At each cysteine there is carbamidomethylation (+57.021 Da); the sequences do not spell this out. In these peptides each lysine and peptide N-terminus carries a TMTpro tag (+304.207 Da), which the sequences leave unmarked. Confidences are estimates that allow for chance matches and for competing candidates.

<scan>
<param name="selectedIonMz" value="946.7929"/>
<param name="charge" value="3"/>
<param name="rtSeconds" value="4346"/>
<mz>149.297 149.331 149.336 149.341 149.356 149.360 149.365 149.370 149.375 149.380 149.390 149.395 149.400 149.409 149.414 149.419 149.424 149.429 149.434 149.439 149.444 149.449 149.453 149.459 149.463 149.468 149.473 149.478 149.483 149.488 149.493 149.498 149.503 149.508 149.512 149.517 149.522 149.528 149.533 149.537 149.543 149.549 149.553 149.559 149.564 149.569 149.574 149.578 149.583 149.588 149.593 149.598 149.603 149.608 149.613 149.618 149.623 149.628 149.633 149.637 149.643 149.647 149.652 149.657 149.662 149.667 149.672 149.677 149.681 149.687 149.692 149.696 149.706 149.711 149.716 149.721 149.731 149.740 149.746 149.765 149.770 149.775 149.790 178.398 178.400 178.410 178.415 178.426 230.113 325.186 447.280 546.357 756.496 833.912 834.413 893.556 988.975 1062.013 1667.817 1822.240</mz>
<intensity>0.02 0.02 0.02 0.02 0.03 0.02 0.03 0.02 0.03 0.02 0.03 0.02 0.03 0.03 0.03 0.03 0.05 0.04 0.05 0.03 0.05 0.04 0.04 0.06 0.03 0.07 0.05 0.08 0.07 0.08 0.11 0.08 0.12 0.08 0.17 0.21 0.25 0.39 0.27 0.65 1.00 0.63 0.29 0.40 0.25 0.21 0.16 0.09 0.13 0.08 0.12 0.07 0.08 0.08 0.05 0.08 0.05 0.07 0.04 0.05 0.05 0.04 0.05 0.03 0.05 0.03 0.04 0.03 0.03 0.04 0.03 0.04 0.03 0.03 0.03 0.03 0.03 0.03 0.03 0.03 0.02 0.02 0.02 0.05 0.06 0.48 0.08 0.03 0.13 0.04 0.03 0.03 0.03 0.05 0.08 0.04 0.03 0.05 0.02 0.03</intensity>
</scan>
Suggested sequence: unidentified

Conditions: Organism(s): Homo sapiens. Sample conditions: strain: HCT116; material: cell lysate; extract: soluble fraction after 48-58 °C heat gradient; multiplexed treatments: water control, O-acetyl-ADP-ribose, ADP-ribose, nicotinamide, NAD, AMP (1 mM each). The protease here was trypsin. Data were collected with HCD fragmentation on Orbitrap Fusion Lumos.